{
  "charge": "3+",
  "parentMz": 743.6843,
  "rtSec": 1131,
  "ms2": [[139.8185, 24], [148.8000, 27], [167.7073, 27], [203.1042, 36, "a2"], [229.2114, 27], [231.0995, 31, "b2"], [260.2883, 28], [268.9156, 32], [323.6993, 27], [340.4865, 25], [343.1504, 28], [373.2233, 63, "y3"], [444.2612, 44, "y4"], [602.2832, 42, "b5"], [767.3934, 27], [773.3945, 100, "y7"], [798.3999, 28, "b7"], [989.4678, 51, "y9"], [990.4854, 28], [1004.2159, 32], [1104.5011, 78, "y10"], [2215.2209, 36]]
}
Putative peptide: TENKEPVQAQDSESNQAPTR
Confidence: 90%
Chemical formula: C89H145N29O38 | Calculated monoisotopic mass: 2228.0305 Da | Precursor error: +0.2 ppm | Intensity explained: 56% | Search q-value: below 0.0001 | Taxon: Trichoplusia ni | Precursor neutral mass: 2228.031 Da | Order not shown by the fragments: T1-E2, N3-E5, P6-V7, Q8-Q10, S12-E13, S14-Q16, P18-R20

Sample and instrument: Source organism: Trichoplusia ni. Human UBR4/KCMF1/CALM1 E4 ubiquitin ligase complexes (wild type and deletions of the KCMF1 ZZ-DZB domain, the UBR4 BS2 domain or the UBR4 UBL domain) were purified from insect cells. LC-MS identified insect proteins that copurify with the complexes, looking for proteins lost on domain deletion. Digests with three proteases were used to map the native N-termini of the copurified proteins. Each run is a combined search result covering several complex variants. Conditions of this sample: strain: High Five cells; material: purified recombinant human UBR4/KCMF1/CALM1 complex with copurified insect proteins; extract: HisTrap affinity and size-exclusion purification. The protease here was trypsin. Instrument = Orbitrap Exploris 480; fragmentation = HCD.